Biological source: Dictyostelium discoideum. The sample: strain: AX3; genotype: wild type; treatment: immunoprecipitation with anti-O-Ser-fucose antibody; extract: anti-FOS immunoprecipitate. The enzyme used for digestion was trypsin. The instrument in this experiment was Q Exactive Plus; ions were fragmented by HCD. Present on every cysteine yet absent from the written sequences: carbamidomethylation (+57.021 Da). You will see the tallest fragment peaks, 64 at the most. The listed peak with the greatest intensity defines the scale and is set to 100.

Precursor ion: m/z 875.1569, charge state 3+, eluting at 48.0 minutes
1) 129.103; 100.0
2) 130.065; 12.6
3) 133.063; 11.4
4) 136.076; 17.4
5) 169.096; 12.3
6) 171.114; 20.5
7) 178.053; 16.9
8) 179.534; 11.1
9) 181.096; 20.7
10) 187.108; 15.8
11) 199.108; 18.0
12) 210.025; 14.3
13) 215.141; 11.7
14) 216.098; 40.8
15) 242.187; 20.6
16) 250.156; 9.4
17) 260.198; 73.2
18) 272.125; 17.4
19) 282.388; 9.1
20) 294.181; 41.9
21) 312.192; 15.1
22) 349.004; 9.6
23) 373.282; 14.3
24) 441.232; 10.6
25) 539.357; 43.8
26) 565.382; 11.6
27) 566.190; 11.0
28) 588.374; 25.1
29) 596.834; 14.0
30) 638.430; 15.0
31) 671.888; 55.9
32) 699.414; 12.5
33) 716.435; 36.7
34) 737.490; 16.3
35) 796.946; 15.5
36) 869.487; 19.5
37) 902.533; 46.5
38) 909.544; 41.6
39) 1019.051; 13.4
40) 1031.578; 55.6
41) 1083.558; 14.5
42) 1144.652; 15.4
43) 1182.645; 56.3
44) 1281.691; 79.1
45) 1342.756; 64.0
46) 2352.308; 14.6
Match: KPTLVVVGDVSDAPTIESVQSQLKL
How sure: near certain
Molecular formula: C116H199N29O39; Calculated mass: 2622.4480 Da; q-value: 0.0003; Protein match: Mitochondrial-processing peptidase subunit alpha-2 (mppA2, Q54F93); Position in protein: 421-445; Protein's organism: Dictyostelium discoideum; Observed mass: 2622.449 Da; Residues whose order the peaks leave open: K1-V5, G8-D9, V10-A13, P14-T15, S18-V19, S21-Q22, K24-L25
Marked peaks: [(169.096, "int. AP"), (171.114, "int. PT-CO"), (181.096, "int. PT-H2O"), (187.108, "int. VS"), (199.108, "int. PT"), (215.141, "int. TL"), (216.098, "int. QS"), (242.187, "y2-H2O"), (260.198, "y2"), (272.125, "int. VGD"), (294.181, "int. PTL-H2O"), (312.192, "int. PTL"), (373.282, "y3"), (539.357, "b5"), (588.374, "y5"), (596.834, "b12-H2O++"), (638.430, "b6"), (671.888, "y12++"), (699.414, "y6-NH3"), (716.435, "y6"), (737.490, "b7"), (796.946, "b16++"), (869.487, "precursor-NH3+++"), (902.533, "y8"), (909.544, "b9"), (1031.578, "y9"), (1144.652, "y10"), (1182.645, "b23++"), (1281.691, "b13"), (1342.756, "y12")]